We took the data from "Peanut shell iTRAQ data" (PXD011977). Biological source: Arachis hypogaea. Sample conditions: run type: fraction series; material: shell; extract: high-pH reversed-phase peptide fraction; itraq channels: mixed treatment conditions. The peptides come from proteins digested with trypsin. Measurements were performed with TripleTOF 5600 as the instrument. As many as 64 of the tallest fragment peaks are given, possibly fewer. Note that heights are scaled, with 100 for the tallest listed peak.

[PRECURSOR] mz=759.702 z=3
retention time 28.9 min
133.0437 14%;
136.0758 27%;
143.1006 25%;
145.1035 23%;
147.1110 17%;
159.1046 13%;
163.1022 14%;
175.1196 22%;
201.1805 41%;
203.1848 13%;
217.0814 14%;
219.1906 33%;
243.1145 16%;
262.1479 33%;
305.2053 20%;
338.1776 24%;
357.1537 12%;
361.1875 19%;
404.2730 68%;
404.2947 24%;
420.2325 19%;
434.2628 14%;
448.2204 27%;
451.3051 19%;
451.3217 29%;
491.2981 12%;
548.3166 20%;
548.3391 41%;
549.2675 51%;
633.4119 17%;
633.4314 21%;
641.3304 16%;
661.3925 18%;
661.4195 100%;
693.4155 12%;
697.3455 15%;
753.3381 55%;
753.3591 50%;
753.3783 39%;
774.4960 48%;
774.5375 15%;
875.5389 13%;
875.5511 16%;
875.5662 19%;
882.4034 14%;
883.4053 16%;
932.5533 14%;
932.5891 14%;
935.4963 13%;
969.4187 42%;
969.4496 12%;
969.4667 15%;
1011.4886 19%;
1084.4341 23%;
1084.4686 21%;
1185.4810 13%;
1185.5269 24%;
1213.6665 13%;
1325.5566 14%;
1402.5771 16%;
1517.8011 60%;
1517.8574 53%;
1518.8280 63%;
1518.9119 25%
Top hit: (+304.21)-VSGLLTGC(+57.02)TDSEGFTGESR [99%]
Chemical formula: C87[13C]7H153N26[15N]O36S; Monoisotopic mass: 2276.0897 Da; Matched intensity: 37%; Source protein: Peptidase A1 domain-containing protein (Ahy_B04g069392, A0A444ZCG5); Location: 139-157; Measured neutral mass: 2276.084 Da; Order not shown by the fragments: S2-G3, G13-F14, G16-E17
Peak labels:
y1 175.1196
y2 262.1479
y4 448.2204
y5 549.2675
y7 753.3591
y8 882.4034
y9 969.4187
y10 1084.4686
y11 1185.4810
y13 1402.5771
b1 404.2730
b3 548.3391
b4 661.4195
b5 774.4960
b6 875.5511
b7 932.5891
a4 633.4314
imm C(cam) 133.0437